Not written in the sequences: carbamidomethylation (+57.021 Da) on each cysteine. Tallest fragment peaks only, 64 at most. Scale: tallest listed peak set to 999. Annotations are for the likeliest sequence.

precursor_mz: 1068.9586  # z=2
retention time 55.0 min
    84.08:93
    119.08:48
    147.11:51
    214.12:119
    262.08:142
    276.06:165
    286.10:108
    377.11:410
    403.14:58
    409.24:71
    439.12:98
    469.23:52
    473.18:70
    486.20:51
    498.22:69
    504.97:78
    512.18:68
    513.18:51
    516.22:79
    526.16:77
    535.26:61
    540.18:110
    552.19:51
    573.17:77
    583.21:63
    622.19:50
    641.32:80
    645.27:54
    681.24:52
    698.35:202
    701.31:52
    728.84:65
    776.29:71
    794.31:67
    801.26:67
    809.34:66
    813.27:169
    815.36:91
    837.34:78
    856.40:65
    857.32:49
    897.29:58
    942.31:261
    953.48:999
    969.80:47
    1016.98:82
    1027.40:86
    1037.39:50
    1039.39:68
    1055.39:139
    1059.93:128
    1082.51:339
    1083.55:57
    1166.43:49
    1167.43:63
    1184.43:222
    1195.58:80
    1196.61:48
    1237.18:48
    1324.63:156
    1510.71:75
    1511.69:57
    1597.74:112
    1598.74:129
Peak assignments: 147.11 y1 +K, 409.24 y3 +YV, 641.32 y5 +TM, 698.35 y6 +G, 856.40 y8 +GT, 953.48 y9 +P, 1082.51 y10 +E, 1195.58 y11 +I, 1324.63 y12 +E, 1510.71 y14 +GE, 1597.74 y15 +S, 262.08 b2 +TC, 377.11 b3 +D, 540.18 b4 +Y, 813.27 b7 +SGE, 942.31 b8 +E, 1055.39 b9 +I, 1184.43 b10 +E, 1037.39 b9-H2O, 1166.43 b10-H2O, 1027.40 a9, 1059.93 precursor-H2O²⁺, 276.06 internal CD, 469.23 internal EIEP, 526.16 internal CDYS, 1167.43 b10-H2O isotope, 1598.74 y15 isotope
Top hit: TCDYSGEEIEPGTGTMYVK - secure
Mods: only the fixed ones | Chemical formula: C90H137N21O35S2 | Theoretical neutral mass: 2135.9027 Da | Cleavages seen: 13 of 18 | Protein match: Large ribosomal subunit protein eL24 (rpl24A, I3R867) | Position in protein: 6-24

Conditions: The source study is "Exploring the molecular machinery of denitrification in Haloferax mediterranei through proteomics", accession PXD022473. Sampled organism(s): Haloferax mediterranei ATCC 33500. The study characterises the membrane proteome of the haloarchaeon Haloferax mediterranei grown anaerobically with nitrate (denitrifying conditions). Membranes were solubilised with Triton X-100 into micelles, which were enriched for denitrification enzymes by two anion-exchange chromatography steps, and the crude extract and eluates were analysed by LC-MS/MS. Sample conditions: strain: R-4 (ATCC 33500); material: membrane fraction (detergent micelles); genotype: wild type; treatment: anaerobic with 50 mM nitrate (denitrifying); time: 6 days anaerobic incubation; medium: 20% salt water with 0.5% yeast extract; extract: Triton X-100 solubilised membrane proteins; method: reversed-phase peptide LC, positive ESI QTOF, Auto MS/MS. The proteins had been digested by trypsin. Fragmentation | CID.